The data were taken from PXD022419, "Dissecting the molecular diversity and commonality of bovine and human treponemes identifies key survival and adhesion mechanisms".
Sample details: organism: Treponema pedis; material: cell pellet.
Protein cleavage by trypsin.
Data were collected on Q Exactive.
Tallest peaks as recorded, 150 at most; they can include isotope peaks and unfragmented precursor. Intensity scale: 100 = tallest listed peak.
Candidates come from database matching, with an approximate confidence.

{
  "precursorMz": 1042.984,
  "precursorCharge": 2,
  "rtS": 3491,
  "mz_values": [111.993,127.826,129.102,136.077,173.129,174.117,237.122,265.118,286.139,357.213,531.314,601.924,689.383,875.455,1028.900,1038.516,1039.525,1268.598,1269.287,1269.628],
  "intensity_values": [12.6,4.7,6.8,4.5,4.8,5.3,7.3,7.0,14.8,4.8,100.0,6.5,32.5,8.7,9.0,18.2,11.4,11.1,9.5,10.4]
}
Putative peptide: LGDSTDDLTEYWGTPSSIK (confidence 90%)
Cleavages seen: 6 of 18; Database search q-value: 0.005; Neutral mass: 2083.953 Da; Stretches of unproven order: L1-D3, S4-L8, T9-E10, G13-T14, P15-K19
What each peak is: y5 at 531.314 | y7 at 689.383 | y9 at 1038.516 | b3 at 286.139 | y9+i at 1039.525 | y11 at 1268.598 | y8 at 875.455 | y1-H2O at 129.102 | imm Y at 136.077